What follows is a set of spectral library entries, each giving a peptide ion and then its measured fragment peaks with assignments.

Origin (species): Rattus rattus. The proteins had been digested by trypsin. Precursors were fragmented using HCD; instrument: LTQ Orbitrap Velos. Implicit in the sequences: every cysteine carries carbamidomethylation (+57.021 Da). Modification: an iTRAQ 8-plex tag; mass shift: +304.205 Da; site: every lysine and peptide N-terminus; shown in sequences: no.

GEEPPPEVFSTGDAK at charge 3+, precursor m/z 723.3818
141.094 4
143.101 4
145.108 5
147.109 5
195.113 7 int PP
201.184 15
203.184 11
205.190 5
219.149 4
219.194 10
221.194 7
227.103 12 int EP
305.210 5 cleaved tag
310.662 4
324.156 15 int EPP
326.171 4 int PEV
350.183 4
359.188 17
362.231 10 b1
393.214 6
395.229 4
407.715 5
421.208 20 int EPPP
423.224 4 int PPEV
444.763 5
445.120 23
451.315 17 y1
463.279 8 a2
491.274 30 b2
520.277 4 int PPPEV
522.352 19 y2
592.321 14 a3
602.306 7 b3-H2O
620.315 100 b3
637.379 6 y3
694.402 10 y4
717.369 27 b4
795.449 4 y5
882.482 4 y6
1040.517 19 b7
Confidence: very strong, 99%

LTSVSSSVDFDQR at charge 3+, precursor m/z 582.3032
129.066 5
141.101 6
143.101 6
145.102 6
153.108 8
157.061 6
158.092 6 y1-NH3
159.113 19 int SV-CO
175.119 20 y1
185.165 18
187.107 7 int SV
201.185 6
226.082 9
235.108 8
244.093 14 int DQ
268.141 6
269.125 5
285.167 7 y2-H2O
285.679 8
286.151 17 y2-NH3
294.685 7
303.177 100 y2
305.209 16 cleaved tag
365.218 6
390.299 8 a1
418.294 44 b1
445.120 10
501.331 21 b2-H2O
519.341 12 b2
544.337 5
565.272 23 y4
570.352 12
578.378 6 a3
588.362 42 b3-H2O
606.373 27 b3
680.300 24 y5
687.431 6 b4-H2O
779.370 7 y6
866.397 7 y7
1040.460 6 y9
Confidence: very strong, 99%

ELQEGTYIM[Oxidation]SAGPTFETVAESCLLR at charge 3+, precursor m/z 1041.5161
136.076 14 Imm-Y
175.119 9 y1
181.096 3 int PT-H2O
199.109 3 int PT
217.065 5
238.119 3 int GPT-H2O
256.129 3 int GPT
429.089 9
434.252 10 b1
445.120 100
472.751 5
475.218 3 int PTFE
547.337 6 b2
554.283 9
558.256 3
563.291 3
630.339 3 y5-H2O
648.352 11 y5
675.397 9 b3
761.885 3 y13^2+
762.369 3
777.390 9 y6
804.442 7 b4
848.430 24 y7
861.459 3 b5
944.497 10 b6-H2O
947.497 12 y8
962.509 12 b6
1048.543 16 y9
1107.551 4 b7-H2O
1125.568 19 b7
1177.593 9 y10
1238.652 16 b8
1324.635 3 y11
1325.657 4 y11 isotope
1385.657 4
1386.704 3
1508.247 3
1543.763 3 b11
1544.760 4 b11 isotope
Confidence: very strong, 99%

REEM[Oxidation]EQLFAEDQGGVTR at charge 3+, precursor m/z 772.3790
101.071 18 Imm-Q
158.092 9 y1-NH3
175.119 38 y1
259.140 18 y2-NH3
276.166 10 y2
346.203 22
360.201 32 b3^2+
401.720 14
444.283 10
445.120 15
452.243 32
466.240 37
474.753 34
484.242 12
489.277 24 y5
498.239 21 b5^2+
506.752 16
516.272 49
530.269 100
548.272 23
562.269 47 b6^2+
564.299 12
573.320 13
586.812 14
599.326 10 y6-H2O
600.309 22 y6-NH3
617.335 79 y6
618.810 9 b7^2+
702.369 13 b3-NH3
719.396 11 b3
732.362 24 y7
802.431 11 b4-CH4SO
861.404 21 y8
903.482 13
931.474 29 b5-CH4SO
932.444 43 y9
1031.536 10
1059.531 18 b6-CH4SO
1079.510 26 y10
1144.619 10
Confidence: very strong, 99%